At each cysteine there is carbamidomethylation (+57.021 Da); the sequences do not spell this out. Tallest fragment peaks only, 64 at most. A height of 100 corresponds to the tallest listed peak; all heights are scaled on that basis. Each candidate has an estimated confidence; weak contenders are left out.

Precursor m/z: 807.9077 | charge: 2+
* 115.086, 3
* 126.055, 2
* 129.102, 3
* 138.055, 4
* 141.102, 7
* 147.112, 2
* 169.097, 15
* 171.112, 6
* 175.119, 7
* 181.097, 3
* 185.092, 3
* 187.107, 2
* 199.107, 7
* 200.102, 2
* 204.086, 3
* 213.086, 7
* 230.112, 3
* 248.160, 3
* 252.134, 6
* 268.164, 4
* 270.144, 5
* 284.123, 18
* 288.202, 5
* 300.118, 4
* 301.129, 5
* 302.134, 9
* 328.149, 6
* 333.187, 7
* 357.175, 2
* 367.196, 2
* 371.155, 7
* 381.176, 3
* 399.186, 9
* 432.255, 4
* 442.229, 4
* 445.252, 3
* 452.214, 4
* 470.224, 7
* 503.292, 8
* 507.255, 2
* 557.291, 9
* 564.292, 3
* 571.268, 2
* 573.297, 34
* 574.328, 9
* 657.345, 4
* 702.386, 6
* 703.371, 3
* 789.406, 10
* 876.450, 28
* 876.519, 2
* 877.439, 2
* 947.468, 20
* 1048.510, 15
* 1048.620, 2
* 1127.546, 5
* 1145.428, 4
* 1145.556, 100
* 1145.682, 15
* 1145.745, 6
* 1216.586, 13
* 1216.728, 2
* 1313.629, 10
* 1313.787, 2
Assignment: VSDPAPTASSQAAVSAR (firm)
Formula: C66H111N21O26
Monoisotopic mass: 1613.8009 Da
Mass error: -0.0 ppm
Observed mass: 1613.801 Da
Matched peaks: y12^2+ (573.297), y9 (876.450), b3-18 (284.123), b2-18 (169.097), b4 (399.186), b3 (302.134), y6 (574.328), y5 (503.292), b5 (470.224), SDPA internal (371.155), y3 (333.187), y1 (175.119), y7 (702.386), APT-18 internal (252.134), APT internal (270.144), SDP internal (300.118), y4 (432.255), b5-18 (452.214), y14^2+ (657.345), a5 (442.229), y12-18^2+ (564.292), b4-18 (381.176), b2 (187.107), PTAS internal (357.175), PAPT internal (367.196)

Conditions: The sample originates from Homo sapiens. Conditions of this sample: clinical group: histologically normal; time: adult; material: CD8+ T cells; extract: basic reversed-phase peptide fractionation; method: basic reversed-phase fractionation, LTQ Orbitrap Elite; fraction: 18. Fragmentation by HCD.